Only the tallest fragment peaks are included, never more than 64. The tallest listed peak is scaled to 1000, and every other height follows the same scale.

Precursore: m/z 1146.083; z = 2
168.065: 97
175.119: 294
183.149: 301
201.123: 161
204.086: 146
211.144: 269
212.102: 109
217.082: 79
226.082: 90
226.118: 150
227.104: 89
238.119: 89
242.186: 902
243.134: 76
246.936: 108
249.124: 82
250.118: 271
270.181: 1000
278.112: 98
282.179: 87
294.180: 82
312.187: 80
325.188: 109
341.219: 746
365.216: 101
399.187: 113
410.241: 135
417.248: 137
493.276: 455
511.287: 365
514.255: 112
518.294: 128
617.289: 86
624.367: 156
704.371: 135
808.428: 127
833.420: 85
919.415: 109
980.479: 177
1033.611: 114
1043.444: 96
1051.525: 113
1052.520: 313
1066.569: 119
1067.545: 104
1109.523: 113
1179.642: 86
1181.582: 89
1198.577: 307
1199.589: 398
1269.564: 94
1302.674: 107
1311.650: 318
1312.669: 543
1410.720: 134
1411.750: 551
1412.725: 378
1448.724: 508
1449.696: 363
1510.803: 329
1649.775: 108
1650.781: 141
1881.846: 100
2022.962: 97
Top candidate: (+57.02)-IVASTLSNPELFEEWTGNVK (40%) or anything else (60%)
Neutral mass: 2290.151 Da
Marked peaks:
417.248 y4
518.294 y5
704.371 y6
833.420 y7
1109.523 y9
1448.724 y12
1649.775 y14
270.181 b2
341.219 b3
410.241 b4-H2O
511.287 b5-H2O
624.367 b6-H2O
1051.525 b10-H2O
1052.520 b10-NH3
1312.669 b12-NH3
242.186 a2
201.123 int. LS
212.102 int. NP
227.104 int. PE
243.134 int. EL
1650.781 y14 isotope

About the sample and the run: Biological source: Homo sapiens. Proteolytic enzyme: trypsin. Note that the data were acquired on Q Exactive with HCD fragmentation.